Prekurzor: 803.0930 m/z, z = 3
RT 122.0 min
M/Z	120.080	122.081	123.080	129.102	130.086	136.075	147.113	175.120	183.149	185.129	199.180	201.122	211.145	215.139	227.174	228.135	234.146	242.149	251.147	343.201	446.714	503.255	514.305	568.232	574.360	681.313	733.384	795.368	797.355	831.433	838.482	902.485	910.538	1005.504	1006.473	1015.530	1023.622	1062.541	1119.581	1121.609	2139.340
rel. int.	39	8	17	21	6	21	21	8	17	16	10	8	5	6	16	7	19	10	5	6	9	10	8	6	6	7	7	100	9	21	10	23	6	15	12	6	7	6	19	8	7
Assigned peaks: {"147.113": "y1 +K", "234.146": "y2 +S", "574.360": "y5 +NLL", "1062.541": "y9", "1119.581": "y10 +G", "251.147": "b2 +HL", "568.232": "b5 +DSD", "681.313": "b6 +L", "795.368": "b7 +N", "446.714": "b8++ +P", "1005.504": "b9 +L", "503.255": "b9++", "129.102": "y1-H2O", "130.086": "y1-NH3", "183.149": "internal-PL-CO", "185.129": "internal-LA", "199.180": "internal-LL-CO", "201.122": "internal-LS", "211.145": "internal-PL", "215.139": "internal-TL", "227.174": "internal-LL", "228.135": "internal-LN"}
Possible identities:
- HLDSDLNPLLAVGNC(+57.02)TLNLLSK [99%]
Modifications: carbamidomethylation on C15
Chemical formula: C104H175N29O34S
Precursor error: -0.2 ppm
Bond coverage: 11 of 21
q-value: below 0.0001
Order not fixed by the main ion series: H1-L2, D3-D5, L10-V12, N14-L17, N18-L20

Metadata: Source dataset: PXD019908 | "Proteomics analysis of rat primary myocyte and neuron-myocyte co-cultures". The specimen is from Rattus norvegicus. Digest: trypsin. The mass spectrometer was Q Exactive.